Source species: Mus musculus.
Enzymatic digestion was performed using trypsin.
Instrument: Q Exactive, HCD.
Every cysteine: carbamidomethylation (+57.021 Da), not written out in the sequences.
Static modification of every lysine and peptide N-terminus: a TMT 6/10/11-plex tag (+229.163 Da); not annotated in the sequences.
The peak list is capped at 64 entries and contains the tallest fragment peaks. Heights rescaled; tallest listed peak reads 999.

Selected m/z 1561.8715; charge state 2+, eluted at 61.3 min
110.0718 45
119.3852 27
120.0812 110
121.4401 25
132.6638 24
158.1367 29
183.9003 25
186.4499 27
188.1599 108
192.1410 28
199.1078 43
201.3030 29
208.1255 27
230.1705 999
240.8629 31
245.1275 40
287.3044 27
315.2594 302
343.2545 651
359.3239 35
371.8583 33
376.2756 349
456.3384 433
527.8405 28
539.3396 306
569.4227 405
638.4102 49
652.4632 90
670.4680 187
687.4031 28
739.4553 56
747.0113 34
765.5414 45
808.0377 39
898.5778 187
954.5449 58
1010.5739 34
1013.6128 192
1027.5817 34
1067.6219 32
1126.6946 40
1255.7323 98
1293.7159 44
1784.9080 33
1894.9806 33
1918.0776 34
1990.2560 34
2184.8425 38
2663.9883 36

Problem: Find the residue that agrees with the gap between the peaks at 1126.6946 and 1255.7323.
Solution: Taking the difference yields 129.0377, in agreement with glutamate (E), residue mass 129.0426.

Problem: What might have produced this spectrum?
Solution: ILLTLDDIELSLNM[Oxidation]PELNTTVYK (confidence 0.99)

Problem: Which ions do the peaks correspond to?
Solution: 230.1705 [tag ion], 315.2594 [a1], 343.2545 [b1], 376.2756 [y1], 456.3384 [b2], 539.3396 [y2], 569.4227 [b3], 638.4102 [y3], 652.4632 [b4-H2O], 670.4680 [b4], 739.4553 [y4], 765.5414 [b5-H2O], 898.5778 [b6], 954.5449 [y6], 1013.6128 [b7], 1067.6219 [y7], 1126.6946 [b8], 1255.7323 [b9], 1293.7159 [y9]

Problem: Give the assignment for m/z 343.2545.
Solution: m/z 343.2545 is assigned as b1, that is, the first residue (I), charge 1+.

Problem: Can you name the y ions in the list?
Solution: y1, y2, y3, y4, y6, y7 and y9.

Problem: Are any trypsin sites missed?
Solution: Missed sites: 0.